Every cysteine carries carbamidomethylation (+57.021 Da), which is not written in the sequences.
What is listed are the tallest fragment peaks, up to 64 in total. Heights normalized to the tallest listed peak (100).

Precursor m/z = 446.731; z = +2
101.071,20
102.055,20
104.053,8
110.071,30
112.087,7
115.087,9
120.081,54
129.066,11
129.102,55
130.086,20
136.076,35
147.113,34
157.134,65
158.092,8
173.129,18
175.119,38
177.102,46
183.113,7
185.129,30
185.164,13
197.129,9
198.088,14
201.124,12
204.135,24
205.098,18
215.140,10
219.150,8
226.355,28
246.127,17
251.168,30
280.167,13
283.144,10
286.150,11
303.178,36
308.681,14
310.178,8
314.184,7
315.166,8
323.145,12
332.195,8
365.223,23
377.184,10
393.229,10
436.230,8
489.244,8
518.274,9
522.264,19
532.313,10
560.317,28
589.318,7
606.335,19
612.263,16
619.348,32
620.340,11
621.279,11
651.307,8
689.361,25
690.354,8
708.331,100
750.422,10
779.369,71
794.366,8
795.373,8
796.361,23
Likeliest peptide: LAGEEAFR
Estimated probability: 99%
Other candidates: n/a
PTMs: none | Intensity explained: 33% | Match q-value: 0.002 | Protein's organism: Homo sapiens | Order taken from the database: A6-F7
Fragment assignments: 102.055 -> immonium E; 112.087 -> immonium R-NH3; 120.081 -> immonium F; 157.134 -> a2; 158.092 -> y1-NH3; 175.119 -> y1; 185.129 -> b2; 393.229 -> y3; 522.264 -> y4; 651.307 -> y5; 708.331 -> y6; 779.369 -> y7

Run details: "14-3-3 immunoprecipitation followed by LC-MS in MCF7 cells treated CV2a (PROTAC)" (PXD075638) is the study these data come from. Organism(s): Homo sapiens. Conditions of this sample: strain: MCF7; material: cells; extract: pan-14-3-3 immunoprecipitation. The protease used was trypsin. MS/MS on Orbitrap Exploris 480, fragmentation by HCD.